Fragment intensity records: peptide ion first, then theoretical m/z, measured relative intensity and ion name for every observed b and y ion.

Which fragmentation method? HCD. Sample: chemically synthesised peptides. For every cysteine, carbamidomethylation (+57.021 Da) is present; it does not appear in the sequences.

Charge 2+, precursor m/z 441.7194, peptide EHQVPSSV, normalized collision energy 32
118.086 (36) y1;
205.118 (38) y2;
267.109 (44) b2;
292.150 (4) y3;
296.148 (2) b5^2+;
389.203 (15) y4;
395.167 (100) b3;
494.236 (72) b4;
591.289 (2) b5;
678.321 (4) b6;
765.353 (3) b7

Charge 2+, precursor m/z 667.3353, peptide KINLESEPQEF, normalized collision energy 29
166.086 (42) y1;
242.186 (2) b2;
295.129 (11) y2;
356.229 (3) b3;
423.187 (3) y3;
456.245 (5) b8^2+;
469.313 (15) b4;
520.240 (57) y4;
584.796 (13) b10^2+;
598.356 (16) b5;
649.283 (5) y5;
685.388 (9) b6;
814.430 (100) b7;
911.483 (7) b8;
1039.542 (47) b9;
1168.584 (10) b10

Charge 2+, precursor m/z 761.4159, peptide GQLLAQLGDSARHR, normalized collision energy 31
175.119 (100) y1;
186.087 (62) b2;
299.171 (78) b3;
312.178 (29) y2;
399.702 (2) y7^2+;
412.255 (20) b4;
456.244 (6) y8^2+;
468.279 (2) y3;
483.293 (16) b5;
520.273 (8) y9^2+;
539.316 (4) y4;
555.792 (14) y10^2+;
611.351 (13) b6;
612.334 (19) y11^2+;
626.348 (100) y5;
668.876 (17) y12^2+;
674.360 (3) b13^2+;
732.905 (4) y13^2+;
741.375 (5) y6;
798.397 (19) y7;
896.484 (17) b9;
911.481 (11) y8;
1039.539 (8) y9;
1110.576 (15) y10;
1210.654 (17) b12;
1223.660 (5) y11;
1336.744 (2) y12;
1347.713 (43) b13

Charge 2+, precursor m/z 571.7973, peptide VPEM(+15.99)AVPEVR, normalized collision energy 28
175.119 (3) y1;
197.128 (6) b2;
274.187 (18) y2;
326.171 (3) b3;
409.215 (2) y7^2+;
473.206 (2) b4;
473.737 (2) y8^2+;
500.283 (28) y4;
522.263 (100) y9^2+;
544.244 (10) b5;
599.351 (6) y5;
643.312 (7) b6;
670.388 (9) y6;
817.424 (7) y7;
869.407 (4) b8;
946.466 (9) y8;
1043.519 (2) y9

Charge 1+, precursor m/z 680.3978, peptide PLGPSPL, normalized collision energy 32
132.102 (2) y1;
211.144 (8) b2;
229.155 (100) y2;
268.166 (13) b3;
316.187 (12) y3;
413.239 (18) y4;
452.250 (33) b5;
470.261 (27) y5;
549.303 (4) b6;
583.345 (8) y6

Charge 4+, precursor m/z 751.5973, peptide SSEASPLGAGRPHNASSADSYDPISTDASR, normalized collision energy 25
175.071 (9) b2;
175.119 (2) y1;
262.151 (1) y2;
304.114 (5) b3;
333.188 (6) y3;
375.151 (5) b4;
423.719 (98) y8^2+;
448.215 (8) y4;
462.183 (5) b5;
481.233 (16) y9^2+;
549.263 (18) y5;
598.279 (1) b19^3+;
627.289 (2) b20^3+;
636.295 (86) y6;
672.320 (2) b7;
716.850 (1) b15^2+;
719.986 (13) b22^3+;
749.379 (17) y7;
760.366 (1) b16^2+;
800.378 (1) b9;
803.882 (2) b17^2+;
819.042 (2) b25^3+;
839.401 (3) b18^2+;
846.432 (63) y8;
848.069 (1) y25^3+;
896.914 (14) b19^2+;
940.430 (24) b20^2+;
961.458 (12) y9;
1021.962 (13) b21^2+;
1079.475 (100) b22^2+;
1128.002 (2) b23^2+;
1184.544 (1) b24^2+

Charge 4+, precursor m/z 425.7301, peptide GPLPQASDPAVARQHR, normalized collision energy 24
155.081 (8) b2;
175.119 (4) y1;
268.166 (7) b3;
312.178 (34) y2;
334.191 (2) y5^2+;
350.525 (1) y9^3+;
365.218 (3) b4;
383.725 (10) y6^2+;
419.244 (13) y7^2+;
440.236 (1) y3;
467.770 (100) y8^2+;
478.252 (9) y13^3+;
493.277 (11) b5;
525.284 (17) y9^2+;
564.314 (7) b6;
568.800 (20) y10^2+;
604.318 (16) y11^2+;
668.347 (1) y12^2+;
766.373 (4) b8

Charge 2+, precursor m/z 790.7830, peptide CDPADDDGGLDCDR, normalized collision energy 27
175.119 (3) y1;
276.065 (19) b2;
373.118 (3) b3;
444.155 (4) b4;
450.177 (6) y3;
559.182 (3) b5;
565.203 (6) y4;
653.254 (100) y12^2+;
674.209 (2) b6;
678.288 (2) y5;
710.768 (3) y13^2+;
735.309 (4) y6;
789.236 (2) b7;
792.331 (13) y7;
907.357 (7) y8;
1016.363 (1) b10;
1022.384 (10) y9;
1131.390 (2) b11;
1137.411 (12) y10;
1208.448 (6) y11;
1305.501 (22) y12

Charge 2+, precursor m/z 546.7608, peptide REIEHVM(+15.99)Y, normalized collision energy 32
182.081 (3) y1;
286.151 (2) b2;
329.117 (34) y2;
333.172 (100) b5^2+;
382.706 (49) b6^2+;
399.235 (3) b3;
428.185 (5) y3;
456.224 (60) b7^2+;
528.278 (40) b4;
565.244 (3) y4;
665.337 (92) b5;
764.405 (35) b6;
807.371 (2) y6

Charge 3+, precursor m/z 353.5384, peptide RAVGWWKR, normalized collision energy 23
152.111 (2) y2^2+;
175.119 (30) y1;
228.146 (12) b2;
245.150 (28) y3^2+;
285.661 (10) b5^2+;
303.214 (68) y2;
327.214 (21) b3;
338.190 (12) y4^2+;
366.701 (10) y5^2+;
384.235 (84) b4;
416.235 (4) y6^2+;
451.753 (16) y7^2+;
489.293 (100) y3;
570.315 (56) b5;
675.373 (8) y4;
732.394 (8) y5;
756.394 (7) b6;
831.462 (2) y6